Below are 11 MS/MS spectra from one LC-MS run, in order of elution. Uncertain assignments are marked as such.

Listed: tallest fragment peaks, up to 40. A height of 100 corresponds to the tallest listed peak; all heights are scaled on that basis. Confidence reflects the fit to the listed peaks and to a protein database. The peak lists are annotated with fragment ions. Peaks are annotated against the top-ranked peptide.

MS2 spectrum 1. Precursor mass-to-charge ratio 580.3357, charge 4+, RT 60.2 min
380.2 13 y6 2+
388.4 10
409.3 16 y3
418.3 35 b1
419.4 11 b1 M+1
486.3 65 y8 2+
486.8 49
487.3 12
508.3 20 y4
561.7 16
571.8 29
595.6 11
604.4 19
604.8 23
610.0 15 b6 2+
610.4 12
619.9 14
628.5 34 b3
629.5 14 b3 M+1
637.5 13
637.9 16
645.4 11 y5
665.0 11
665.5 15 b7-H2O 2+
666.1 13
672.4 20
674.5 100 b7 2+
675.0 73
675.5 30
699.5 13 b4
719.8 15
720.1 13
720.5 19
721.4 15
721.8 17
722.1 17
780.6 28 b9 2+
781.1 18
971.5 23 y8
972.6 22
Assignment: [TMTpro]-LPLASK[TMTpro]EPDNHVYAR
Certainty: high
Mods: a TMTpro tag on the N-terminus and a TMTpro tag on K6
Calculated mass: 2317.3040 Da
Precursor neutral mass: 2317.314 Da
Peptide ends: one end was not made by the enzyme
Stretches of unproven order: P2-L3, S5-K6, P8-D9, Y13-R15

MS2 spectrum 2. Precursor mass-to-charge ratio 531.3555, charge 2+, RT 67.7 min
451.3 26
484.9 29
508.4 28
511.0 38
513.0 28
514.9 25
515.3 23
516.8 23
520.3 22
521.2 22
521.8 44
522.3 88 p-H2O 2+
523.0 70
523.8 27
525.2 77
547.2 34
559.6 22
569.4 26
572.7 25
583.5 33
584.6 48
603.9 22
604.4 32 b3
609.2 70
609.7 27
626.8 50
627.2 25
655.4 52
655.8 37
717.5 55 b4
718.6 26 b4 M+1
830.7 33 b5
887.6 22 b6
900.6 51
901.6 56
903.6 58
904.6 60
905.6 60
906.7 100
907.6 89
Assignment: [TMTpro]-SVILLGR
Certainty: low
Precursor neutral mass: 1060.696 Da

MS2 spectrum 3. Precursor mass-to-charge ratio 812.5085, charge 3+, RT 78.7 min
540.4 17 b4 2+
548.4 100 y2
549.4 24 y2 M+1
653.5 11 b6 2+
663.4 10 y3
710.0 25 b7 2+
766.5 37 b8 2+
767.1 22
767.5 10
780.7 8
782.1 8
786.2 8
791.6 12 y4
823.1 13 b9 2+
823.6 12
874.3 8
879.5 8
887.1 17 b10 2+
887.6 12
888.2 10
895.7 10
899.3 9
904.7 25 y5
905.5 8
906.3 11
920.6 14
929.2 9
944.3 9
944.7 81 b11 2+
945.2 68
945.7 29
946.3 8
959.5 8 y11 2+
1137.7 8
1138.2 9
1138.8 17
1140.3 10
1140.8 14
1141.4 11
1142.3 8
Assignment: [TMTpro]-TIQK[TMTpro]PEIILQDPK[TMTpro]
Certainty: high
Mods: a TMTpro tag on the N-terminus, a TMTpro tag on K4 and a TMTpro tag on K13
Calculated mass: 2434.4981 Da
Precursor neutral mass: 2434.504 Da
Peptide ends: one end was not made by the enzyme
Stretches of unproven order: T1-I2, Q3-K4, P5-E6, P12-K13

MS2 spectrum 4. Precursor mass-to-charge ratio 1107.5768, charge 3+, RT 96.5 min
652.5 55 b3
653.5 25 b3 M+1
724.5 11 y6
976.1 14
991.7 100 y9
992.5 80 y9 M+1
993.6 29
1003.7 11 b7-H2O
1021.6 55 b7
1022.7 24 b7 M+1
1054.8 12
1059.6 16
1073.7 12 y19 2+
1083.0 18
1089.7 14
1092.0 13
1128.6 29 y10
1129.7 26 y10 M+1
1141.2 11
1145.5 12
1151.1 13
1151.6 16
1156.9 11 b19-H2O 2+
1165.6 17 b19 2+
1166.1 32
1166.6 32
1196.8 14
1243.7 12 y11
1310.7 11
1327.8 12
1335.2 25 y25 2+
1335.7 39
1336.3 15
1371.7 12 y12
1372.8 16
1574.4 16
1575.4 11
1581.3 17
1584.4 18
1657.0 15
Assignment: [TMTpro]-TFVPGSQPGEFTLGNIQN[Deamidated]HPGLTSYVVR
Certainty: medium
Could also be: [TMTpro]-TFVPGSQPGEFTLGN[Deamidated]IQNHPGLTSYVVR (very low); [TMTpro]-TFVPGSQPGEFTLGNIQ[Deamidated]NHPGLTSYVVR (very low)
These differ only in where the modification sits.
Precursor neutral mass: 3319.709 Da

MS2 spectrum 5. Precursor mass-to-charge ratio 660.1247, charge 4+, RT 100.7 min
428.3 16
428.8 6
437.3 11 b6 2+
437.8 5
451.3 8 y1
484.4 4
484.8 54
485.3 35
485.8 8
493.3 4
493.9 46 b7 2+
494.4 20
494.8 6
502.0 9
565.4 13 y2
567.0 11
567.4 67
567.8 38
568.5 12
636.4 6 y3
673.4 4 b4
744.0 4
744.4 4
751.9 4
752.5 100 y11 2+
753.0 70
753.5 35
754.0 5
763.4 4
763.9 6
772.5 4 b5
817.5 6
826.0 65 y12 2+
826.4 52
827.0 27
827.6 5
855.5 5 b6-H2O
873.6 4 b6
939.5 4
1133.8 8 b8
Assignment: [TMTpro]-ASPLVTLFPPSSEELQANK[TMTpro] via the M+1 peak
Certainty: fairly high
Could also be: [TMTpro]-ASPLVTLFPPSSEELQ[Deamidated]ANK[TMTpro] (very low)
The 1 Da shift has two readings: isotope or deamidation.
Mods: a TMTpro tag on the N-terminus and a TMTpro tag on K19
Calculated mass: 2635.4718 Da
Precursor neutral mass: 2636.470 Da (M+1 peak)
Stretches of unproven order: A1-L4, P9-Q16

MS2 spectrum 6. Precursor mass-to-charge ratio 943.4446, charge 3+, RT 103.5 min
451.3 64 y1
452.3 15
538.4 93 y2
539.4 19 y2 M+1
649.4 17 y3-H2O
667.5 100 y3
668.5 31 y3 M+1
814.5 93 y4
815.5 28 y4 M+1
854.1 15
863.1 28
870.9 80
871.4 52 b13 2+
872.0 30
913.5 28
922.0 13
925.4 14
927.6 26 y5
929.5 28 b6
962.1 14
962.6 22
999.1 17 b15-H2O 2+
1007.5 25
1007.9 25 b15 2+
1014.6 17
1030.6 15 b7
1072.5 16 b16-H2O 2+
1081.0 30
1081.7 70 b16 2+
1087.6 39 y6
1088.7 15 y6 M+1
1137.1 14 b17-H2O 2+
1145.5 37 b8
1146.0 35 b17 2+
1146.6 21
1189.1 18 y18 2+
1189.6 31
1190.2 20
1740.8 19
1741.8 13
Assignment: [TMTpro]-M[Oxidation]FGSSVTDC[Carbamidomethyl]SSN[Deamidated]FC[Carbamidomethyl]LFESK[TMTpro]
Certainty: medium
Could also be: [TMTpro]-M[Oxidation]FGSSVTDC[Carbamidomethyl]SSNFC[Carbamidomethyl]LFESK[TMTpro] via the M+1 peak (very low)
The 1 Da shift has two readings: isotope or deamidation.
Precursor neutral mass: 2827.312 Da

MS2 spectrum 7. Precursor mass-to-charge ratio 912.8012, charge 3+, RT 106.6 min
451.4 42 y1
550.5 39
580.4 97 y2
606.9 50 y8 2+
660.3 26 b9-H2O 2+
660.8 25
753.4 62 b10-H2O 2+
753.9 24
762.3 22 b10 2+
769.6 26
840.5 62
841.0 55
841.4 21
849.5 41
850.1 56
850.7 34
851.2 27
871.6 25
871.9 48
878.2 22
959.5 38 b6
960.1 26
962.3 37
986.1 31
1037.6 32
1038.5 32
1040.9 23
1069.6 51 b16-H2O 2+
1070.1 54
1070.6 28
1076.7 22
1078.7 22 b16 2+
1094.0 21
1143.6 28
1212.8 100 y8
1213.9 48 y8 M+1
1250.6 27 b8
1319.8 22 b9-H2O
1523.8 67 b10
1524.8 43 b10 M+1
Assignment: [TMTpro]-FASEYGYQSWPSFSTLEK[TMTpro] via the M+1 peak
Certainty: fairly high
Mods: a TMTpro tag on the N-terminus and a TMTpro tag on K18
Calculated mass: 2734.3776 Da
Precursor neutral mass: 2735.382 Da (M+1 peak)
Stretches of unproven order: F1-G6, Y7-Q8, S9-W10, P11-L16

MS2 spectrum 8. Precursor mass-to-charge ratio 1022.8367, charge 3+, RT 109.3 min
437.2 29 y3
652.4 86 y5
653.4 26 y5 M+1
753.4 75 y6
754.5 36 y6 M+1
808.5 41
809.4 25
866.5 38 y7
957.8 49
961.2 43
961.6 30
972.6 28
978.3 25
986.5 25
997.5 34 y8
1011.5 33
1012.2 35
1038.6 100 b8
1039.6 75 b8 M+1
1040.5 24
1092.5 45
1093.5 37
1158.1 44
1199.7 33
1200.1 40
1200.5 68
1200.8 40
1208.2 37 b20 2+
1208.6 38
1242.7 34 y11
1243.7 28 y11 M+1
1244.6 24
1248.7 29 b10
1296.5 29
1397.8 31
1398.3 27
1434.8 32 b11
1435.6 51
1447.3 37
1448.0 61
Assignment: [TMTpro]-QGVGSSSMPLWDFQGSTMLTSQYVR
Certainty: fairly high
Mods: a TMTpro tag on the N-terminus
Calculated mass: 3065.4911 Da
Precursor neutral mass: 3065.488 Da
Peptide ends: one end was not made by the enzyme
Stretches of unproven order: Q1-M8, P9-L10, D12-Q14, G15-T17, S21-Q22, Y23-R25

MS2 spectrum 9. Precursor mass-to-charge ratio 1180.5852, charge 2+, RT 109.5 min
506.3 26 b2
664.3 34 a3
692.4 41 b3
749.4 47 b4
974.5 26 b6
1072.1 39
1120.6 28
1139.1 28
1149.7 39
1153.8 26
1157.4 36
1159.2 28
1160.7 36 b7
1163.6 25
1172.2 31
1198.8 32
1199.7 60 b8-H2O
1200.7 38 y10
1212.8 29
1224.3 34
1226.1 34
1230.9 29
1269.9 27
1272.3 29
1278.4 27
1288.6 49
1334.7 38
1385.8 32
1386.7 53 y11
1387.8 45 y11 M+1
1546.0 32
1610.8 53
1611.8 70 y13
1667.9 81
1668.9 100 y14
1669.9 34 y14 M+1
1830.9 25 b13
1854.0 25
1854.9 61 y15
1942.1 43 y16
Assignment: [TMTpro]-NSWGPQWGMN[Deamidated]GYFLIER
Certainty: medium
Could also be: [TMTpro]-NSWGPQWGMNGYFLIER via the M+1 peak (very low)
The 1 Da shift has two readings: isotope or deamidation.
Precursor neutral mass: 2359.156 Da

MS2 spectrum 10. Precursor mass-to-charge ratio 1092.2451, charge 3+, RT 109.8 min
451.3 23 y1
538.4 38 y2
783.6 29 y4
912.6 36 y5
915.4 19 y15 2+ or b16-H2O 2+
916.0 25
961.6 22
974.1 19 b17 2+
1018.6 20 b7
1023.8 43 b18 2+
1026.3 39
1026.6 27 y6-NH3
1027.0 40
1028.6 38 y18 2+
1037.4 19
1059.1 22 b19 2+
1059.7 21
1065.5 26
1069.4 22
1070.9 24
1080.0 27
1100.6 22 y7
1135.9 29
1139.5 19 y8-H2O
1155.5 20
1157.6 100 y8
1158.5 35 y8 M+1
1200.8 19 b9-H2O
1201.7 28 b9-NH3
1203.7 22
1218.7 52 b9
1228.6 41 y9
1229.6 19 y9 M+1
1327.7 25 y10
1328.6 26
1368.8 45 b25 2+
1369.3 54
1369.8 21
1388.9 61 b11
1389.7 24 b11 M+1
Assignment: [TMTpro]-AVC[Carbamidomethyl]LAAQSIGIGDSSIVVAGGMENMSK[TMTpro] via the M+1 peak
Certainty: fairly high
Mods: a TMTpro tag on the N-terminus, carbamidomethylation on C3 and a TMTpro tag on K27
Calculated mass: 3272.7064 Da
Precursor neutral mass: 3273.713 Da (M+1 peak)
Stretches of unproven order: A1-Q7, S8-I9, G10-I11, G12-V17, G21-M22, N24-M25

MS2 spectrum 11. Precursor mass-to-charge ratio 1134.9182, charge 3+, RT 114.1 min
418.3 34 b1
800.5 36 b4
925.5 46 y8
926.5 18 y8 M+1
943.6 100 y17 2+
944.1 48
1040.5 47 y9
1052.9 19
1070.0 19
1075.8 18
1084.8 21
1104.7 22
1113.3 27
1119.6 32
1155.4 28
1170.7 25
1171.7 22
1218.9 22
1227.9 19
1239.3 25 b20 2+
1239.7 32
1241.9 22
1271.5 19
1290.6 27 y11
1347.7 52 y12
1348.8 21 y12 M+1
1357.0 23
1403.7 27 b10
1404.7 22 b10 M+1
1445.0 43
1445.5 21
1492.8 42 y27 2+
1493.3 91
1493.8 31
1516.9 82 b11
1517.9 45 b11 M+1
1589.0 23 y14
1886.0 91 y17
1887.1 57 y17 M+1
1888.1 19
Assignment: [TMTpro]-LPWVC[Carbamidomethyl]EEGAGIPTVLQGHIDC[Carbamidomethyl]GSLLGYR via the M+1 peak
Certainty: fairly high
Mods: a TMTpro tag on the N-terminus, carbamidomethylation on C5 and carbamidomethylation on C21
Calculated mass: 3400.7233 Da
Precursor neutral mass: 3401.733 Da (M+1 peak)
Stretches of unproven order: P2-V4, C5-G10, P12-V14, L15-Q16, H18-I19, C21-R28

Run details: Origin (species): Macaca mulatta. The sample: run type: fraction series; material: seminal fluid; mixed conditions: pre-THC, moderate THC, heavy THC and post-discontinuation samples plus pooled reference. Proteolysis: trypsin. Acquired on Orbitrap Fusion. Fragment m/z values are accurate only to about 0.5.